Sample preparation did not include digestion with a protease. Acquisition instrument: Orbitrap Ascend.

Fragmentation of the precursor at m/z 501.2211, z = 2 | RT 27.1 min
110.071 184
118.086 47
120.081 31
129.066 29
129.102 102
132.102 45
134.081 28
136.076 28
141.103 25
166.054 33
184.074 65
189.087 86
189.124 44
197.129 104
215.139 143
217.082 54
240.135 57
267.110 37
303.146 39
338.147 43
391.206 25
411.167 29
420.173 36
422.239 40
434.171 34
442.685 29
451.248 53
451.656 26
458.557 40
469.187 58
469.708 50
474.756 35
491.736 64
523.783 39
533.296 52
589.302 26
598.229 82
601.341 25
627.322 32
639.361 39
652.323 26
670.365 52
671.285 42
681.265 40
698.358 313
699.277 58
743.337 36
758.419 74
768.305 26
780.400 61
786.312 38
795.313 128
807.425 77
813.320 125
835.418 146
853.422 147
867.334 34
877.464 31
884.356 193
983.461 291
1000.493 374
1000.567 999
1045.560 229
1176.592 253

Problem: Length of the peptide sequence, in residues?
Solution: The peptide has 9 residues.

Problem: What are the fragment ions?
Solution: {"y1 +V": 118.086, "y2 +A": 189.124, "b3 +AEH": 338.147, "b4 +M": 469.187, "b5 +E": 598.229, "b6 +T": 699.277, "b7 +N": 813.320, "b8 +A": 884.356, "b8 2+": 442.685, "b6-H2O": 681.265, "b7-H2O": 795.313, "b8-NH3": 867.334, "b8-NH3 2+": 434.171, "a6": 671.285, "H immonium": 110.071}

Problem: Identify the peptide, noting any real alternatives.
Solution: AEHMETNAV
Est. probability: 0.99

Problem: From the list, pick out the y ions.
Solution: y1 and y2.